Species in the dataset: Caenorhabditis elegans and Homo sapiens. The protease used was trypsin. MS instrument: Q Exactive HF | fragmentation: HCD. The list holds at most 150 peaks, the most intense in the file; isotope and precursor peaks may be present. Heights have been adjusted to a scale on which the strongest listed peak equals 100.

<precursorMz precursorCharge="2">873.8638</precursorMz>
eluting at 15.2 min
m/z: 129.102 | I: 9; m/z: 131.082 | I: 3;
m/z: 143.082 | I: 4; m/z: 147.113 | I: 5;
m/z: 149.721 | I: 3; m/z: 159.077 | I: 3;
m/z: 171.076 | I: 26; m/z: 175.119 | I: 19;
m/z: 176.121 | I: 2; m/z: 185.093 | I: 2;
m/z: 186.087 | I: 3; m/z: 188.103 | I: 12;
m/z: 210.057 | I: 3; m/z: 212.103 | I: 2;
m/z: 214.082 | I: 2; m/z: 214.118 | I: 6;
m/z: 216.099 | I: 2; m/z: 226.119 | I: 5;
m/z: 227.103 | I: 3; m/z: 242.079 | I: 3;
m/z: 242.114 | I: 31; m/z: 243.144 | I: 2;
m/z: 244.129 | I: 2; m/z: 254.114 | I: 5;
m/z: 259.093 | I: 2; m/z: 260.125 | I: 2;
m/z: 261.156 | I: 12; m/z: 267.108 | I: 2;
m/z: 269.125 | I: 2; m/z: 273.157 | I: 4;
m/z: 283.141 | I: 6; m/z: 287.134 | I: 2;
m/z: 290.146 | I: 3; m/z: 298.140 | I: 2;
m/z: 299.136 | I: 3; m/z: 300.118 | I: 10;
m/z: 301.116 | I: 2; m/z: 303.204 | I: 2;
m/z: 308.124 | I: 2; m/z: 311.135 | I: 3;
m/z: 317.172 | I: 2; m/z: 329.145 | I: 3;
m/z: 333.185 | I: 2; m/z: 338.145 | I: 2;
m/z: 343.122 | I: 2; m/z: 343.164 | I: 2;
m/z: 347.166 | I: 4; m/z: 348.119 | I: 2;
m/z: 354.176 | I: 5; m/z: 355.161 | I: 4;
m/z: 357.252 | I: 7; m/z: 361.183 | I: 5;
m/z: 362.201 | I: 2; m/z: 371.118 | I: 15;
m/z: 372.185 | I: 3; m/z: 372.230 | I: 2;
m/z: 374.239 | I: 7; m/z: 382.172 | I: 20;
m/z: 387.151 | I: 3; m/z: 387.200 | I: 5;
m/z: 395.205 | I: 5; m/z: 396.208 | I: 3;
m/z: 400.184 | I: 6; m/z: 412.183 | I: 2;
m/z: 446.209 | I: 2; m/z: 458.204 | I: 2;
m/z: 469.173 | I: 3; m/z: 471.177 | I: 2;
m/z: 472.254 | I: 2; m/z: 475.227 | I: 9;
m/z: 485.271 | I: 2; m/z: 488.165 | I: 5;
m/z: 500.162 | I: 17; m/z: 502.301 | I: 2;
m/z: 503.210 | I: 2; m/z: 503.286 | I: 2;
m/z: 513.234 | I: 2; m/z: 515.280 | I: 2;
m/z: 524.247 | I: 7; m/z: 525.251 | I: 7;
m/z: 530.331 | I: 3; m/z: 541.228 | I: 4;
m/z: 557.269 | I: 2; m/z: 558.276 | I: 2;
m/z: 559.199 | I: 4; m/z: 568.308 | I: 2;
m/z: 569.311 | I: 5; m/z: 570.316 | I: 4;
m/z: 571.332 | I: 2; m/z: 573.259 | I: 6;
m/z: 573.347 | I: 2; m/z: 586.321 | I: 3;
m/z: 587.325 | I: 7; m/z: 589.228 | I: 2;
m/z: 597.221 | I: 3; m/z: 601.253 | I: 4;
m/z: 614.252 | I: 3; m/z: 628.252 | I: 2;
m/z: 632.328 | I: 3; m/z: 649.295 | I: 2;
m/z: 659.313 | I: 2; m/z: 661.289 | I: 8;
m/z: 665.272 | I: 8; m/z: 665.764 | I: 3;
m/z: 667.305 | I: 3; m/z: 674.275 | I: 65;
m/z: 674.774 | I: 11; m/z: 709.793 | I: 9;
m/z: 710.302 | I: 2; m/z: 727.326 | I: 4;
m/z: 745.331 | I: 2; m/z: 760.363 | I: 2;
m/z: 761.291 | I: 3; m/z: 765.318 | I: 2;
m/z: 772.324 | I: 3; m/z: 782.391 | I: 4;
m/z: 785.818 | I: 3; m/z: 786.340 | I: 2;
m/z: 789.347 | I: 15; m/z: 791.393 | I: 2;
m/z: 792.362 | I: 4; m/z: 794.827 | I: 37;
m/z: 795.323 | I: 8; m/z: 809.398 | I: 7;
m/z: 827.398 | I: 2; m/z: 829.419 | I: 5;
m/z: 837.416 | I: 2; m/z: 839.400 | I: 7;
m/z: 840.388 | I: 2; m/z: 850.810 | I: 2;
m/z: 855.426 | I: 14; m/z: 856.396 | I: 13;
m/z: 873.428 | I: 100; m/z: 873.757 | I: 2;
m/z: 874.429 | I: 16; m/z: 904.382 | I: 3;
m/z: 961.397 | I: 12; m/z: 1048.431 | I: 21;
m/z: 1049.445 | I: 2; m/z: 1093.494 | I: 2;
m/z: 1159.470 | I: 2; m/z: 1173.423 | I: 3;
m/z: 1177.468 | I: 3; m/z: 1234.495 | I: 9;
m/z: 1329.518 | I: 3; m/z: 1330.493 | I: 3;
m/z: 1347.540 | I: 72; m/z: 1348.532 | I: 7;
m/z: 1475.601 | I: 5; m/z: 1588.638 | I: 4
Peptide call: GTP[Oxidation]GAP[Oxidation]GESGDQGEQGDR
Conf.: highly likely, 90%
Calculated mass: 1745.7089 Da
Precursor mass error: +2.4 ppm
Share of listed intensity explained: 50%
Bonds covered: 15 of 17
Protein match: Cuticle collagen dpy-17 (dpy-17, Q20778)
Species: Caenorhabditis elegans
Neutral mass: 1745.713 Da
Residues the ladder does not order: G1-T2, G13-E14
Fragment annotation:
| m/z | ion |
|---|---|
| 1347.54 | y13 |
| 674.28 | y13^2 |
| 794.83 | y16^2 |
| 242.11 | internal P[Oxidation]GA |
| 171.08 | internal P[Oxidation]G |
| 1048.43 | y10 |
| 382.17 | b5-H2O |
| 175.12 | y1 |
| 789.35 | y7 |
| 961.40 | y9 |
| 674.77 | y13^2 iso1 |
| 300.12 | internal P[Oxidation]GE |
| 475.23 | y4 |
| 1234.50 | y12 |
| 709.79 | y14^2 |
| 795.32 | y16^2 iso1 |
| 665.27 | y13-H2O^2 |
| 661.29 | y6 |
| 400.18 | b5 |
| 1475.60 | y15 |
| 254.11 | b3-H2O |
| 347.17 | y3 |
| 143.08 | internal P[Oxidation]G-CO |
| 559.20 | internal P[Oxidation]GESGD |
| 1588.64 | y16 |
| 355.16 | internal P[Oxidation]GAP[Oxidation] |
| 541.23 | internal P[Oxidation]GAP[Oxidation]GE |
| 299.14 | internal GAP[Oxidation]G |
| 1177.47 | y11 |
| 772.32 | y7-NH3 |
| 665.76 | y13-NH3^2 |
| 785.82 | y16-H2O^2 |
| 329.15 | b4 |
| 186.09 | internal QG |
| 904.38 | y8 |
| 387.15 | internal P[Oxidation]GES |
| 372.19 | a5 |
| 311.14 | b4-H2O |
| 131.08 | a2 |
| 159.08 | b2 |
| 290.15 | y2 |
| 244.13 | a3 |
| 513.23 | b6 |
| 301.12 | internal GDQ |
| 343.16 | internal TP[Oxidation]GA |
| 176.12 | y1 iso1 |
| 412.18 | internal P[Oxidation]GAP[Oxidation]G |
| 185.09 | internal AP[Oxidation] |
| 1159.47 | y11-H2O |
| 458.20 | y4-NH3 |